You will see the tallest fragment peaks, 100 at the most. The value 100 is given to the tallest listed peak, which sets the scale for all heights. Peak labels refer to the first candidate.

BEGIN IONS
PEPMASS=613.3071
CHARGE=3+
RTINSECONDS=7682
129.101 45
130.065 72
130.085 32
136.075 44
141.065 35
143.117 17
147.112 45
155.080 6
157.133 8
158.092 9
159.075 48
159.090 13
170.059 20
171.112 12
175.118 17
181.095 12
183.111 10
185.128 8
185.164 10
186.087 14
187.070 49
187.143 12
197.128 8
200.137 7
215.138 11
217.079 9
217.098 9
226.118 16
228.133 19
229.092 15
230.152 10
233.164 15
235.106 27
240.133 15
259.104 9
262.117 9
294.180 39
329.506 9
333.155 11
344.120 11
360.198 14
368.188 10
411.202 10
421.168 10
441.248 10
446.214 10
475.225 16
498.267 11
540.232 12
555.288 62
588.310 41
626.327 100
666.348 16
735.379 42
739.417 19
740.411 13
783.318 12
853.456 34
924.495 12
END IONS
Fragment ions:
y1 147.112
y2 294.180
y3 441.248
y4 498.267
y5 555.288
y6 626.327
y7 739.417
y8 853.456
y9 924.495
b2 187.070
y1-H2O 129.101
y1-NH3 130.085
b10-H2O 783.318
a2 159.075
int AGG 186.087
int GGL 228.133
int SGGG 259.104
int GGF 262.117
int AGGF 333.155
Sequences that fit:
1) GEESGGGLGGLANLAGGFFK (firm)
Mods: none
Molecular formula: C81H124N22O27
Precursor error: -0.6 ppm
Matched intensity: 47%
Backbone bonds with an ion: 10 of 19
Protein match: Nodulin-related protein 1 (LOC100813859, C6TMA8)
Organism: Glycine max
Probable co-eluting peptide: GSLTPTFAAAALFIDNAR (3+, m/z 612.66): y1 175.118, y3 360.198, y4 475.225, y5 588.310, y6 735.379

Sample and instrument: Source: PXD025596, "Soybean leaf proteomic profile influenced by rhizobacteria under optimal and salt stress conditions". The sample was sourced from Glycine max. The sample: material: leaf; setting: growth chamber, vermiculite; time: 28 days after planting. For digestion, trypsin was used. MS used: Q Exactive HF.